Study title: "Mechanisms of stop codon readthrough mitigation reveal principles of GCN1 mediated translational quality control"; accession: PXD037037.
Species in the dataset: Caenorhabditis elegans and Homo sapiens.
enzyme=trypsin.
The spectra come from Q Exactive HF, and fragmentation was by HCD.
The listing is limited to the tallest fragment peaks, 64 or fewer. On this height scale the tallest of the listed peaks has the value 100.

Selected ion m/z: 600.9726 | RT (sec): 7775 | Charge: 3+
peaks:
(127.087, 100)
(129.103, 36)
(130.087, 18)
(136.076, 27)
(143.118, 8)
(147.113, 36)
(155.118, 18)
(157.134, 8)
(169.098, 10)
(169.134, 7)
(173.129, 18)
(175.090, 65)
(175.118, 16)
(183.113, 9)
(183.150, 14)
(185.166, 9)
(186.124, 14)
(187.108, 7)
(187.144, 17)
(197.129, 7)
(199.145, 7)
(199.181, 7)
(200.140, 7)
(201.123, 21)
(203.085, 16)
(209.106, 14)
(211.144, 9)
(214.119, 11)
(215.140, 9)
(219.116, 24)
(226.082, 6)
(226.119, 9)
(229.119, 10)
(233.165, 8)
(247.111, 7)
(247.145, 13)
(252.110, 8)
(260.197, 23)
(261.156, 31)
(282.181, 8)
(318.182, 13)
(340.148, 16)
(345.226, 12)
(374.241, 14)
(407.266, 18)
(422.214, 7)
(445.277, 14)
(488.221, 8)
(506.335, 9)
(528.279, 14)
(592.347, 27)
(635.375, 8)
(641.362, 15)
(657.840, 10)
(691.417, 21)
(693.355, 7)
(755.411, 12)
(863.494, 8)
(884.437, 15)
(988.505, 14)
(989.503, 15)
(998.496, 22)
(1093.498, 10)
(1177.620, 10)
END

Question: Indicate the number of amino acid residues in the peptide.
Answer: A total of 16 residues.

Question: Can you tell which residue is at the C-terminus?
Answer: Lysine, K.

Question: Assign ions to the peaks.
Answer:
129.103  y1-H2O+
130.087  y1-NH3+
147.113  y1+
175.090  a2+
203.085  b2+
260.197  y2+
407.266  y3+
422.214  internal NVAH
506.335  y4+
635.375  y5+
657.840  y11++
693.355  y12++
863.494  y7+
1177.620  y10+

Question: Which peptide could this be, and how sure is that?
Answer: AMNVAHNAEDLEVFLK
Estimated probability: 0.99